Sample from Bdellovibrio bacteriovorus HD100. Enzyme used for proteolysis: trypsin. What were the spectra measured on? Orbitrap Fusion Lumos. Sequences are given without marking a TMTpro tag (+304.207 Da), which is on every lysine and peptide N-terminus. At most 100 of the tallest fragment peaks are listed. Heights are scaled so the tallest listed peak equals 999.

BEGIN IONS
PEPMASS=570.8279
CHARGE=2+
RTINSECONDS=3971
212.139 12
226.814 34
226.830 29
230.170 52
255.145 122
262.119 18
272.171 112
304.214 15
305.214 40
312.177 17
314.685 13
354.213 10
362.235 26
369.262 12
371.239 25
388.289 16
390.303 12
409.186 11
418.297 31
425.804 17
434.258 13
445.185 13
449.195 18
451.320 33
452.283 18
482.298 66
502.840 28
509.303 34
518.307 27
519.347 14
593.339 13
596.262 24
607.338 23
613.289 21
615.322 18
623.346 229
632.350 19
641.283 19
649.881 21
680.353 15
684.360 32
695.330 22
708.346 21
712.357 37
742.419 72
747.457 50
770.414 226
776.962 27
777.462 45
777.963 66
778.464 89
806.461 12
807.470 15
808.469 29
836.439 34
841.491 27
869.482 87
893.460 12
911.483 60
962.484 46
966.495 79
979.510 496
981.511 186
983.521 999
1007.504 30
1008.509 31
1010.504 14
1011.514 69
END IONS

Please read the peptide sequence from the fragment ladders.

The 2+ precursor ion, m/z 570.8279, has neutral mass 1139.641 Da.

In the y series, reading runs from the C-terminus and begins at water plus a proton (19.018):
y2 272.171: +253.153 = a gap, perhaps P + R
y3 371.239: +99.068 = V
y4 518.307: +147.068 = F
y5 632.350: +114.043 = N
Taking the last y ion from MH+ leaves 508.30 = a gap, perhaps F + G, after taking off the terminal +304.21

Start at 1.007 (a proton) and follow the b series from the N-terminus:
b1 362.235: +361.228 = G with the terminal +304.21
b2 509.303: +147.068 = F
b3 623.346: +114.043 = N
b4 770.414: +147.068 = F
b5 869.482: +99.068 = V
MH+ less water exceeds the last b ion by 253.16, corresponding to a gap, perhaps P + R

Partial sequence: GFNFV[253.153].

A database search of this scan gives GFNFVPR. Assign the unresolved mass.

253.153 = PR (calculated 253.154)
Total: 1139.641 Da calculated, 1139.641 Da from the precursor.

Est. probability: 99%
Peak annotations: 255.145 y2-NH3 | 272.171 y2 | 305.214 cleaved tag | 354.213 y3-NH3 | 362.235 b1 | 371.239 y3 | 409.186 int(FNF) | 509.303 b2 | 518.307 y4 | 615.322 y5-NH3 | 623.346 b3 | 632.350 y5 | 742.419 a4 | 770.414 b4 | 841.491 a5 | 869.482 b5